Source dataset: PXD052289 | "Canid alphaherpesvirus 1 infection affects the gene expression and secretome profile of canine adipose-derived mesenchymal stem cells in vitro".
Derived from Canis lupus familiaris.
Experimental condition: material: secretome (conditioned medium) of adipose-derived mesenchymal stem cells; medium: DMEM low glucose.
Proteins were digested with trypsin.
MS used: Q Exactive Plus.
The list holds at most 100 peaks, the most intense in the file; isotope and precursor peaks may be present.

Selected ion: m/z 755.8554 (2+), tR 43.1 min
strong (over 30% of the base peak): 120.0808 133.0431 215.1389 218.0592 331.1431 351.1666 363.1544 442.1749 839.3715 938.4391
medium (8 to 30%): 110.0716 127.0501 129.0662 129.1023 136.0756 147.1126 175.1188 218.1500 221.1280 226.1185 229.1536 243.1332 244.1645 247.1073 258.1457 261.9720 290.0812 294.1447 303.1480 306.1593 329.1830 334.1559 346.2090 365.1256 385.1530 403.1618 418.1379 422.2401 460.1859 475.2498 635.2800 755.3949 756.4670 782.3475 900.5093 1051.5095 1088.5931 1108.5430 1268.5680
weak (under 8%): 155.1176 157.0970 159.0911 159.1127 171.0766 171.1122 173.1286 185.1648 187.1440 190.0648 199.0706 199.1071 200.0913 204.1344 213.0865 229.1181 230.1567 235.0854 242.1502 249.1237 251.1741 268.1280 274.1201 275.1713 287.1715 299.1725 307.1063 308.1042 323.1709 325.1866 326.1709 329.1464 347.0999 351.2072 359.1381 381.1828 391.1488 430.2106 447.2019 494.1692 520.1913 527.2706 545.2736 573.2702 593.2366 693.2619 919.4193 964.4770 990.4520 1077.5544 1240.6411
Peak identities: 147.1126 = y1 +K | 218.1500 = y2 +A | 346.2090 = y3 +Q | 475.2498 = y4 +E | 635.2800 = y5 +C(+57.02) | 782.3475 = y6 +F | 839.3715 = y7 +G | 938.4391 = y8 +V | 1051.5095 = y9 +L | 1108.5430 = y10 +G | 1268.5680 = y11 +C(+57.02) | 243.1332 = b2 +EI | 403.1618 = b3 +C(+57.02) | 460.1859 = b4 +G | 573.2702 = b5 +L | 129.1023 = y1-H2O | 329.1830 = y3-NH3 | 385.1530 = b3-H2O | 442.1749 = b4-H2O | 215.1389 = a2 | 545.2736 = a5 | 329.1464 = int EQA | 331.1431 = int IC(+57.02)G | 365.1256 = int GFC(+57.02) | 418.1379 = int C(+57.02)EQ | 430.2106 = int C(+57.02)GLV | 494.1692 = int GFC(+57.02)E | 120.0808 = Imm-F | 133.0431 = Imm-C(cam)
Top hit: EIC(+57.02)GLVGFC(+57.02)EQAK
Estimated confidence: 99%
Close rivals: n/a
Precursor mass error: +0.4 ppm | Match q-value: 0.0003 | Measured neutral mass: 1509.696 Da | Order taken from the database: E1-I2